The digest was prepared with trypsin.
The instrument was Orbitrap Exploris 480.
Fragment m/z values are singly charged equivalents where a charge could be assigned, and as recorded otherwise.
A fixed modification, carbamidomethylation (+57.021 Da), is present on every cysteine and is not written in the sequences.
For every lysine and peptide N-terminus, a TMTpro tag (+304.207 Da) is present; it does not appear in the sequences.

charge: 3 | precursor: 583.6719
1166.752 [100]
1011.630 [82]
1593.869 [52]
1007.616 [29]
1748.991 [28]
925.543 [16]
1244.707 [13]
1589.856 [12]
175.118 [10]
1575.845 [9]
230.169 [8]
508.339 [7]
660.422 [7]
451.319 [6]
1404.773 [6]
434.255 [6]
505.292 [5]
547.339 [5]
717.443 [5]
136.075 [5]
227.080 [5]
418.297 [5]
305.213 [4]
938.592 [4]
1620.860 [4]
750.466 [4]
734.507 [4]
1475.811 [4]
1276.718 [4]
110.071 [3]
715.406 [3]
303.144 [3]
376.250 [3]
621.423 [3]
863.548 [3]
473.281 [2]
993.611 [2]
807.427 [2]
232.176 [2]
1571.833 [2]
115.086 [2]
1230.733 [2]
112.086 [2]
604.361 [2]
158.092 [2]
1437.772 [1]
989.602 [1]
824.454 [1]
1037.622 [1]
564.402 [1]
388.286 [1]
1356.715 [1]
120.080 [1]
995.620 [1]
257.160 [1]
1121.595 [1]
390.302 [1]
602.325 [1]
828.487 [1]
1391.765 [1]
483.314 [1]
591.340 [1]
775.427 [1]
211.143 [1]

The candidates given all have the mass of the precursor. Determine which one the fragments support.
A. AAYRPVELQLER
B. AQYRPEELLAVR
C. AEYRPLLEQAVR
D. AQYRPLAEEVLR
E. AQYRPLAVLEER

Answer: C

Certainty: very high
Interpreted peaks: 112.09 immonium R-NH3, 136.08 immonium Y, 158.09 y1-NH3, 175.12 y1, 257.16 y2-NH3, 305.21 cleaved tag, 376.25 b1, 473.28 y4, 505.29 b2, 602.33 y5, 715.41 y6, 807.43 b4-NH3, 824.45 b4, 828.49 y7, 925.54 y8, 1244.71 y10, 1276.72 b8, 1356.72 y11-NH3, 1404.77 b9, 1475.81 b10, 1748.99 precursor